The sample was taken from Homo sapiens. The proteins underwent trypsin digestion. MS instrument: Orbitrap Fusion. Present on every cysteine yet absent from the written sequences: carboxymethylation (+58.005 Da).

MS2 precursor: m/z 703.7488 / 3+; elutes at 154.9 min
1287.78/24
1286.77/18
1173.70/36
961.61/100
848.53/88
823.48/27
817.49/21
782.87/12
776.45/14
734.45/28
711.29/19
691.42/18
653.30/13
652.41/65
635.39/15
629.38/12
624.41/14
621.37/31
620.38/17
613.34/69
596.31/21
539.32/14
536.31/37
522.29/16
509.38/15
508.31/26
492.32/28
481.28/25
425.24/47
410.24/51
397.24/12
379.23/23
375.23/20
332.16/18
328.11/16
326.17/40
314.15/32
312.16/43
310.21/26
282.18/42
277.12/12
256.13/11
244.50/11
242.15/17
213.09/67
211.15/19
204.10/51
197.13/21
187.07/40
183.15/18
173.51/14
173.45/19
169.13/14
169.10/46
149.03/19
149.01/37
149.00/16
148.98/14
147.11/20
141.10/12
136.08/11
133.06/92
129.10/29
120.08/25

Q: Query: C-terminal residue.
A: The residue is asparagine (N).

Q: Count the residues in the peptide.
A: The peptide is 20 residues long.

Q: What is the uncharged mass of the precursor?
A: 2108.225 Da, from (m/z − 1.00728) × 3.

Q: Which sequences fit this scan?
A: KVPDVLPVLPDLPLPAIQAN - 99%

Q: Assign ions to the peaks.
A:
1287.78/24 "b12+i"
1286.77/18 "b12"
1173.70/36 "b11"
961.61/100 "b9"
848.53/88 "b8"
823.48/27 "y8"
817.49/21 "?"
782.87/12 "?"
776.45/14 "?"
734.45/28 "?"
711.29/19 "?"
691.42/18 "?"
653.30/13 "?"
652.41/65 "b6"
635.39/15 "b6-17"
629.38/12 "?"
624.41/14 "a6"
621.37/31 "?"
620.38/17 "internal PLPAIQ"
613.34/69 "y6"
596.31/21 "y6-17"
539.32/14 "b5"
536.31/37 "internal PDLPL"
522.29/16 "b5-17"
509.38/15 "?"
508.31/26 "?"
492.32/28 "internal PLPAI"
481.28/25 "internal PAIQA"
425.24/47 "internal PDVL"
410.24/51 "internal PAIQ"
397.24/12 "?"
379.23/23 "internal PLPA"
375.23/20 "b7(2+)"
332.16/18 "y3"
328.11/16 "?"
326.17/40 "internal LPD"
314.15/32 "y3-18"
312.16/43 "internal VPD"
310.21/26 "internal VLP"
282.18/42 "internal LPA"
277.12/12 "?"
256.13/11 "?"
244.50/11 "?"
242.15/17 "?"
213.09/67 "?"
211.15/19 "b2-17"
204.10/51 "y2"
197.13/21 "?"
187.07/40 "y2-17"
183.15/18 "?"
173.51/14 "?"
173.45/19 "?"
169.13/14 "?"
169.10/46 "?"
149.03/19 "?"
149.01/37 "?"
149.00/16 "?"
148.98/14 "?"
147.11/20 "?"
141.10/12 "?"
136.08/11 "?"
133.06/92 "y1"
129.10/29 "?"
120.08/25 "?"

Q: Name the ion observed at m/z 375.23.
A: m/z 375.23 represents b7(2+), namely the first 7 residues (KVPDVLP), charge 2+.